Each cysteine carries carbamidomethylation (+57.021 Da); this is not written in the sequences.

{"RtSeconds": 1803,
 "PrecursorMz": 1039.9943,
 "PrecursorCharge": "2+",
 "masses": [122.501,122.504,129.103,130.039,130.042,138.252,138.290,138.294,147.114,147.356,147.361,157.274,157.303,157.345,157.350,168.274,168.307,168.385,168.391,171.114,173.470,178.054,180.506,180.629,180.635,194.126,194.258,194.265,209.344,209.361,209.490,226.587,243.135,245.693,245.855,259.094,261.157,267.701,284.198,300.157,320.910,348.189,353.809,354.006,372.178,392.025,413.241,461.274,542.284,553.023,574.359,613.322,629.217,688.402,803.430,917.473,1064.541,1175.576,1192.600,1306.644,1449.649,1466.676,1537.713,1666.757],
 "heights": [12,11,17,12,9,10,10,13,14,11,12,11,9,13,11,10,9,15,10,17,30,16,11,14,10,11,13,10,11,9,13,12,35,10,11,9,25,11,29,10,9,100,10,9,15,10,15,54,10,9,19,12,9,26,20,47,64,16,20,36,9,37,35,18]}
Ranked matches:
1. GLLEEACNQFNDNLLSNK 99%
PTMs: only the fixed ones
Elemental formula: C87H139N25O32S
Calculated mass: 2077.9739 Da
Error: +0.1 ppm
Intensity explained: 61%
Cleavages seen: 16 of 17
Residues the ladder does not order: G1-L2
Fragment matches: 129.103 = y1-H2O | 147.114 = y1 | 171.114 = b2 | 243.135 = int LE | 259.094 = int EE | 261.157 = y2 | 284.198 = b3 | 348.189 = y3 | 372.178 = int LEE | 413.241 = b4 | 461.274 = y4 | 542.284 = b5 | 574.359 = y5 | 613.322 = b6 | 688.402 = y6 | 803.430 = y7 | 917.473 = y8 | 1064.541 = y9 | 1175.576 = y10-NH3 | 1192.600 = y10 | 1306.644 = y11 | 1449.649 = y12-NH3 | 1466.676 = y12 | 1537.713 = y13 | 1666.757 = y14

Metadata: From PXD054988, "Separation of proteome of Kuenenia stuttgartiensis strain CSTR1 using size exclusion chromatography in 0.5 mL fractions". Organism of origin: Candidatus Kuenenia stuttgartensis. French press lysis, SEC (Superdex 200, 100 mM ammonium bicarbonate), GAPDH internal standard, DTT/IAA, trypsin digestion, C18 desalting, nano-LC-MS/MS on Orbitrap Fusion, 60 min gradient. Experimental condition: run type: fraction series; strain: CSTR1; material: cell extract; extract: size exclusion fraction F4 (0.5 mL); fraction: F4. Proteins were cut into peptides with trypsin. Spectra from Orbitrap Fusion, fragmentation method HCD.